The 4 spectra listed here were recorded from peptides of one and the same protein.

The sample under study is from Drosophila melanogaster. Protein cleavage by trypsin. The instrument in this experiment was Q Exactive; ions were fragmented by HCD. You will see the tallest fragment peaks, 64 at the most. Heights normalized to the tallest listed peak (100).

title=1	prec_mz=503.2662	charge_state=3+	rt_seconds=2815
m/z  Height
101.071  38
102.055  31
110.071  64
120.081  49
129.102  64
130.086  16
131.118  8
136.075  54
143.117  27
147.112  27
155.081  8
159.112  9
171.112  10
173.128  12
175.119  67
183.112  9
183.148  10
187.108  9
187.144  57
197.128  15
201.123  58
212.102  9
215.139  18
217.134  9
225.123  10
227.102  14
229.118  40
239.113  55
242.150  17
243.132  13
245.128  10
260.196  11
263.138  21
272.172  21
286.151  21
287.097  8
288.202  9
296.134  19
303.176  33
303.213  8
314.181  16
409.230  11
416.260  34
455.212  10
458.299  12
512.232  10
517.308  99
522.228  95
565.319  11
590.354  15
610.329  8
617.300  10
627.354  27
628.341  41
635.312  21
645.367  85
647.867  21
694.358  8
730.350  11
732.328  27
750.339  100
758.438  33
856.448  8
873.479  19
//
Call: HTGPEIDIQTLQR
ID confidence: very strong, 99%
Annotated peaks: y1 175.119, y2 303.176, y3 416.260, y4 517.308, y5 645.367, y7 873.479, b2 239.113, b3 296.134, b5 522.228, b6 635.312, b7 750.339, y2-NH3 286.151, y5-H2O 627.354, y5-NH3 628.341, y5-H2O^2+ 314.181, y7-NH3 856.448, b6-H2O 617.300, b7-H2O 732.328, internal-GP 155.081, internal-TL-CO 187.144, internal-TL-H2O 197.128, internal-ID-CO 201.123, internal-TL 215.139, internal-EI-H2O 225.123, internal-PE 227.102, internal-ID 229.118, internal-IQ 242.150, internal-EI 243.132, internal-PEID 455.212, imm Q 101.071, imm E 102.055, imm H 110.071

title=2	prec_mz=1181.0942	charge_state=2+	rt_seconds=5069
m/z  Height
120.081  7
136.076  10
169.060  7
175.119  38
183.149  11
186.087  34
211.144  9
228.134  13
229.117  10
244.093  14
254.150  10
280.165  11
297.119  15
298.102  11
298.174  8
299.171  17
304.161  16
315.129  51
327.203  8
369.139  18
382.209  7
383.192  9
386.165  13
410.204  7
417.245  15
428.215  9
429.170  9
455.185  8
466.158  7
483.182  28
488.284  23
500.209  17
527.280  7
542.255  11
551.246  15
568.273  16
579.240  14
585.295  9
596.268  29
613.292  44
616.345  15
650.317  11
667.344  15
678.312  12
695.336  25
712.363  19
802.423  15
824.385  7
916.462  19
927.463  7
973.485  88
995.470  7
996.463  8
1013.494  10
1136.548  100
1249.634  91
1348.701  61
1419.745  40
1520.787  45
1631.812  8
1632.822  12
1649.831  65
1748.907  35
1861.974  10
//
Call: ANEANLVETAVIYGNWQALER
ID confidence: very strong, 98%
Annotated peaks: y1 175.119, y2 304.161, y3 417.245, y4 488.284, y5 616.345, y6 802.423, y7 916.462, y8 973.485, y9 1136.548, y10 1249.634, y11 1348.701, y12 1419.745, y13 1520.787, y14 1649.831, y15 1748.907, y16 1861.974, b2 186.087, b3 315.129, b4 386.165, b5 500.209, b6 613.292, b7 712.363, b10 1013.494, y14-H2O 1631.812, y14-NH3 1632.822, b2-NH3 169.060, b3-H2O 297.119, b3-NH3 298.102, b4-NH3 369.139, b5-NH3 483.182, b6-NH3 596.268, b7-NH3 695.336, b8-NH3 824.385, b10-H2O 995.470, b10-NH3 996.463, a6 585.295, internal-NL 228.134, internal-VE 229.117, internal-NE 244.093, internal-ANL 299.171, internal-NLV 327.203, internal-EANL 428.215, internal-NEAN 429.170, imm Y 136.076

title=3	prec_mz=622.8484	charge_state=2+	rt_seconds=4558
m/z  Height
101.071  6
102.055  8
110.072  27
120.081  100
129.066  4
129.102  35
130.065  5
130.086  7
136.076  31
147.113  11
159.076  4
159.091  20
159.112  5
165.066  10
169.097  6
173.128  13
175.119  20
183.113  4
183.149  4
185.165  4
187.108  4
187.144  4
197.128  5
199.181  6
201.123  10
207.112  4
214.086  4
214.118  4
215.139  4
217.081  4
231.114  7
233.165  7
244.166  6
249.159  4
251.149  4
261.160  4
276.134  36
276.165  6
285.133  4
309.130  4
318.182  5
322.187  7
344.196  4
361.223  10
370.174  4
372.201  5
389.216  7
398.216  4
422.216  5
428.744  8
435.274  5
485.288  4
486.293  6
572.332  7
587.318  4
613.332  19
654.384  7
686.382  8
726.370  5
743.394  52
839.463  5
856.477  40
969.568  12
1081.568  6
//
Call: AGFLLGNHLFR
ID confidence: very strong, 99%
Annotated peaks: y1 175.119, y2 322.187, y3 435.274, y4 572.332, y5 686.382, y6 743.394, y6^2+ 372.201, y7 856.477, y7^2+ 428.744, y8 969.568, y8^2+ 485.288, b2 129.066, b3 276.134, b4 389.216, y6-NH3 726.370, a2 101.071, a4 361.223, internal-FL-CO 233.165, internal-HL 251.149, internal-FL 261.160, internal-GNH 309.130, internal-GFL 318.182, internal-HLF 398.216, internal-LGNH 422.216, imm H 110.072, imm F 120.081

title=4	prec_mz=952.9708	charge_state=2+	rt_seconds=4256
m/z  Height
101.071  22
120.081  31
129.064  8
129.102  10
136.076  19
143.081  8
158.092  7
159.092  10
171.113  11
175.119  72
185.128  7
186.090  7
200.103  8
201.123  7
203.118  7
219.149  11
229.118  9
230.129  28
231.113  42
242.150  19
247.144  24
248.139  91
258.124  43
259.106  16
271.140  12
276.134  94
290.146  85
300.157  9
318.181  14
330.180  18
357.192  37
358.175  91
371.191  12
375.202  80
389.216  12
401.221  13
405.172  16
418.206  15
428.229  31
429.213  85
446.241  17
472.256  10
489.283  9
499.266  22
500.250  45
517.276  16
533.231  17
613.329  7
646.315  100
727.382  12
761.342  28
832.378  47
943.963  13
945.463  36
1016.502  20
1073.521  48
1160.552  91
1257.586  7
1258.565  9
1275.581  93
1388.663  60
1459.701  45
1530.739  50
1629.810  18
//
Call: QFVAALDSGALADLQDDR
ID confidence: very strong, 99%
Annotated peaks: y1 175.119, y2 290.146, y3 405.172, y4 533.231, y5 646.315, y6 761.342, y7 832.378, y8 945.463, y9 1016.502, y10 1073.521, y11 1160.552, y12 1275.581, y13 1388.663, y14 1459.701, y15 1530.739, y16 1629.810, b2 276.134, b3 375.202, b4 446.241, b5 517.276, y1-NH3 158.092, b2-H2O 258.124, b2-NH3 259.106, b3-H2O 357.192, b3-NH3 358.175, b4-H2O 428.229, b4-NH3 429.213, b5-H2O 499.266, b5-NH3 500.250, b6-NH3 613.329, b7-H2O 727.382, a1 101.071, a2 248.139, a5 489.283, prec-H2O^2+ 943.963, internal-GA 129.064, internal-AA 143.081, internal-VA 171.113, internal-AL 185.128, internal-LD-CO 201.123, internal-FV-CO 219.149, internal-LD 229.118, internal-LQ 242.150, internal-FV 247.144, internal-ALD 300.157, internal-FVA 318.181, internal-AALD 371.191, internal-FVAA 389.216, imm F 120.081

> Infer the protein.
Transient receptor potential cation channel protein painless (pain, Q9W0Y6).

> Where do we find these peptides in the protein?
QFVAALDSGALADLQDDR (26-43), HTGPEIDIQTLQR (213-225), ANEANLVETAVIYGNWQALER (294-314), AGFLLGNHLFR (770-780).

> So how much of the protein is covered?
63/913 residues (7%).